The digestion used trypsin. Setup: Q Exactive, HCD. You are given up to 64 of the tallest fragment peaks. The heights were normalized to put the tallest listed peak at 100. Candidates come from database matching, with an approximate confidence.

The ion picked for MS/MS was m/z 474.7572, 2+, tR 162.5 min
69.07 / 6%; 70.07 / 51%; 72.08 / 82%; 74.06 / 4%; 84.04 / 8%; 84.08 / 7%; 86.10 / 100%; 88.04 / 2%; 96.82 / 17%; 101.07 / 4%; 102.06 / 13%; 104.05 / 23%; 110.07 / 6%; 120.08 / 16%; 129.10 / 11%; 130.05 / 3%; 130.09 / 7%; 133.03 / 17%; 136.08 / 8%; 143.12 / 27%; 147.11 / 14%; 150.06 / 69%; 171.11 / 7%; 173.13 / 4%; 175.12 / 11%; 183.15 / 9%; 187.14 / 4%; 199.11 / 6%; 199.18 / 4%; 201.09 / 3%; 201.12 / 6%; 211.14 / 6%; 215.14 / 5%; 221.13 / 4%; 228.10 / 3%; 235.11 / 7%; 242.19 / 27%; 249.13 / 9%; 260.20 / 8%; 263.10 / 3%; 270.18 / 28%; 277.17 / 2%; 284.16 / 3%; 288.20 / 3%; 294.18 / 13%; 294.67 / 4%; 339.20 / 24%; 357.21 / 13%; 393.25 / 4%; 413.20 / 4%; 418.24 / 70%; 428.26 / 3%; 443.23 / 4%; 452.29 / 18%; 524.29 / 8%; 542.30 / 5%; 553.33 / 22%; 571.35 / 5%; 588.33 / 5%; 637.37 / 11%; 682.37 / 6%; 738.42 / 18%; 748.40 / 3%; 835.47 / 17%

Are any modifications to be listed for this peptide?
Yes: carbamidomethylation on the N-terminus.

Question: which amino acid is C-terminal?
M, methionine.

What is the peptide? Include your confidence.
[Carbamidomethyl]-IVSITEVM
Posterior probability: 0.90
Could also be: none found

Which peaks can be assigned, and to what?
immonium V: 72.08
immonium T: 74.06
immonium E-H2O: 84.04
immonium L/I: 86.10
immonium E: 102.06
immonium M: 104.05
a1: 143.12
y1: 150.06
b1: 171.11
SI-CO internal: 173.13
IT-CO internal: 187.14
SI internal: 201.12
IT internal: 215.14
a2: 242.19
y2: 249.13
b2: 270.18
b3-H2O: 339.20
b3: 357.21
b4-H2O: 452.29
b5-H2O: 553.33
b5: 571.35
b6-H2O: 682.37

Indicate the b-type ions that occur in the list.
b1, b2, b3 and b5.

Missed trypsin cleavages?
No, none.